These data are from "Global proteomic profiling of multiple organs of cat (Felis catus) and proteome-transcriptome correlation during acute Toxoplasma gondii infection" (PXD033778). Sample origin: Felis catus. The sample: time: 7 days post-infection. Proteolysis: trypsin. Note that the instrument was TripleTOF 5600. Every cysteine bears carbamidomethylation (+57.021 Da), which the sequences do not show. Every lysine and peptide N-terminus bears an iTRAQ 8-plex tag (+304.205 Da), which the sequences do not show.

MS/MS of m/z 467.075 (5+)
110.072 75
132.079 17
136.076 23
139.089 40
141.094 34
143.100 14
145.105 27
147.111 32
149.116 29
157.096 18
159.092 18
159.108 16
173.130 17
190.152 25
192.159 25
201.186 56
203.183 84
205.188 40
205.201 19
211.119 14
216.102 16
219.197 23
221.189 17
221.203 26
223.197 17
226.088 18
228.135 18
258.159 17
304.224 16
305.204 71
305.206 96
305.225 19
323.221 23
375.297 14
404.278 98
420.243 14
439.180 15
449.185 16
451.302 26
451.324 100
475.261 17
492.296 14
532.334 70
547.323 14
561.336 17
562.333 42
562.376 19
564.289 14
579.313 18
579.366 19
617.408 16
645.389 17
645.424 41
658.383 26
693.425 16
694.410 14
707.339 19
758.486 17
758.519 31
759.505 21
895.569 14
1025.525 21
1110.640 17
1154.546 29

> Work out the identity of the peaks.
  451.324 y1
  579.366 y2
  693.425 y3
  404.278 b1
  532.334 b2
  645.424 b3
  758.519 b4
  895.569 b5
  1110.640 b7
  547.323 b7-NH3++
  492.296 int(QLLH)
  110.072 immonium H

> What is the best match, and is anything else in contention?
VQLLHSQNTSLINQK
Confidence in the match: confident
Next best: n/a

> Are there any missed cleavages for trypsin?
There are none.

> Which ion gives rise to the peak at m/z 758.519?
m/z 758.519: b4, the first 4 residues (VQLL), charge 1+.

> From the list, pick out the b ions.
b1, b2, b3, b4, b5 and b7.

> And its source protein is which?
Myosin-7 (MYH7, A0ABI7YM36), residues 1713 to 1727; number of other genes with the same peptide: 1.